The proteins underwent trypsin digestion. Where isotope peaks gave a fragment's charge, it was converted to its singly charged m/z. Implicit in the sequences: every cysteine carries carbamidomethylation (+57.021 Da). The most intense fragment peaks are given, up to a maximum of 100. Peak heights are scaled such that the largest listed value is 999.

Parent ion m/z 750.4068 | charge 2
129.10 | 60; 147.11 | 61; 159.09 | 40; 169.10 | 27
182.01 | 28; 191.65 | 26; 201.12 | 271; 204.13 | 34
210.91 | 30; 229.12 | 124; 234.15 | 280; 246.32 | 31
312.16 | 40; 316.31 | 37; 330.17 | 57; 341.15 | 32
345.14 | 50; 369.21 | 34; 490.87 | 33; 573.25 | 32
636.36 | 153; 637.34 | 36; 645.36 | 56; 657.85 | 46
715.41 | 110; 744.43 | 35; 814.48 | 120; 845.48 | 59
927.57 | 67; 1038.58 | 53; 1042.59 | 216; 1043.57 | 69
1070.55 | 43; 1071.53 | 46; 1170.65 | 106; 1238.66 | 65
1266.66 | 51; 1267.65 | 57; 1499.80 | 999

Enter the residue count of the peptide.
Residue count: 13.

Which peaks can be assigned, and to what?
147.11 [y1], 234.15 [y2], 715.41 [y6], 814.48 [y7], 927.57 [y8], 1042.59 [y9], 1170.65 [y10], 636.36 [y11++], 229.12 [b2], 330.17 [b3], 573.25 [b5], 1070.55 [b9], 1266.66 [b11], 129.10 [y1-H2O], 312.16 [b3-H2O], 201.12 [a2], 1499.80 [prec]

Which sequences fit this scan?
DLTQDIVREPVSK
ID confidence: confident, 99%

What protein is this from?
Uncharacterized protein LOC113495041 isoform X1 (LOC113495041, A0A7E5VM60, Trichoplusia ni), residues 465 to 477.

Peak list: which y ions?
y1, y2, y6, y7, y8, y9, y10 and y11.

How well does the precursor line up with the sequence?
The calculated m/z is 750.4068, so the error is 0.0 ppm.

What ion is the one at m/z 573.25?
Ion b5 is the peak at m/z 573.25: the first 5 residues (DLTQD), charge 1+.